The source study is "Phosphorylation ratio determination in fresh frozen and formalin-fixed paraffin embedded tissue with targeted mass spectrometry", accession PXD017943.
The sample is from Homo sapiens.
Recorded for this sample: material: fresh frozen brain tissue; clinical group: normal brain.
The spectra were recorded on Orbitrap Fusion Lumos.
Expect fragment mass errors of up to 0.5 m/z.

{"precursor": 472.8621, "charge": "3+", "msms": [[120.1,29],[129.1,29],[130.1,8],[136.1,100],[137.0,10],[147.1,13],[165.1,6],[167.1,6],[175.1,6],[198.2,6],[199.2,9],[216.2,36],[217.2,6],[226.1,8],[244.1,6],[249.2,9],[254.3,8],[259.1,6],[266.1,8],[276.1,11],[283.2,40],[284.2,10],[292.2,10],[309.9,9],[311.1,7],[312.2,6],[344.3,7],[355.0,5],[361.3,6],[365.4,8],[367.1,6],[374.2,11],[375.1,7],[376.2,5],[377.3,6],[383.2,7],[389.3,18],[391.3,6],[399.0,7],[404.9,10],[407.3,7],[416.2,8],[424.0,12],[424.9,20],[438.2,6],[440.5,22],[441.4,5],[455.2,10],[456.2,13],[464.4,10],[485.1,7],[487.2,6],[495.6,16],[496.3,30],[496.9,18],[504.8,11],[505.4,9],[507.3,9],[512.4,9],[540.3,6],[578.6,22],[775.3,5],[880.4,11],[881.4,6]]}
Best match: YFQDEEYKS(+79.97)K - 0.99
Mods: phosphorylation on S9
Chemical formula: C61H86N13O24P
Intensity explained: 44%
Backbone bonds with an ion: 1 of 9
Precursor neutral mass: 1415.564 Da
Order not fixed by the main ion series: Y1-S9
Identified fragments: imm(F) (120.1) | y1-H2O (129.1) | imm(Y) (136.1) | y1 (147.1) | y2-H3PO4 (216.2) | y4-H3PO4++ (254.3) | a2 (283.2) | y3-H3PO4 (344.3) | y6-H3PO4++ (383.2) | parent-H3PO4+++ (440.5) | y8-H3PO4++ (504.8) | y4-H3PO4 (507.3) | y9-H3PO4++ (578.6) | y7-H3PO4 (880.4) | y7-H3PO4 iso1 (881.4)